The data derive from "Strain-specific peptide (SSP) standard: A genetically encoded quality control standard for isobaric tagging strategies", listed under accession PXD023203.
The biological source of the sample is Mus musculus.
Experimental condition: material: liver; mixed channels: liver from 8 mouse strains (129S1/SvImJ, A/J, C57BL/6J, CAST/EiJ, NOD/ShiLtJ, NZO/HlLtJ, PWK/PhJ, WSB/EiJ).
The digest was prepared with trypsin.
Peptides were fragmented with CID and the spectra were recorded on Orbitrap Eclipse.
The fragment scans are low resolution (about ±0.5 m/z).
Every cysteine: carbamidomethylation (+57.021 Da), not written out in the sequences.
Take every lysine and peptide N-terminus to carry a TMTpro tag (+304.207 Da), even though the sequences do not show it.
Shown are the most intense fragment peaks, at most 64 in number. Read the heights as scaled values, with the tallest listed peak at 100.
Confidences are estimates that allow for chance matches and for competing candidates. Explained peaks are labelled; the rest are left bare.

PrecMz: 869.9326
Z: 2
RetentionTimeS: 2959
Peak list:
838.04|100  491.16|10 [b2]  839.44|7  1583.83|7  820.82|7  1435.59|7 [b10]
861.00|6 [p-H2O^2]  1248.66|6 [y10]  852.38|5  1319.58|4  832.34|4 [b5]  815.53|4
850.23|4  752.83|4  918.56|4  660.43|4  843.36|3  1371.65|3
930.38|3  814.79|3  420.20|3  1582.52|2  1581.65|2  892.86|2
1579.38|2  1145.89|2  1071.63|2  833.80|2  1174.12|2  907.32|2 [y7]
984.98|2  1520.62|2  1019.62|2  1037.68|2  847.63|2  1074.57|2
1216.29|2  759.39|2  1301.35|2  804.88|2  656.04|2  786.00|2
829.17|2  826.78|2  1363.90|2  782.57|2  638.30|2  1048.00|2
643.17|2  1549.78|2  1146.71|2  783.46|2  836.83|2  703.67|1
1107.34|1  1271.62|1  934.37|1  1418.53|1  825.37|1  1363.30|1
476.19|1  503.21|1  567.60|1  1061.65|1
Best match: ADIVENQVM(+15.99)DT(+27.99)R
Estimated probability: 0.40
Runners-up: something unlisted, 0.60
Precursor neutral mass: 1737.851 Da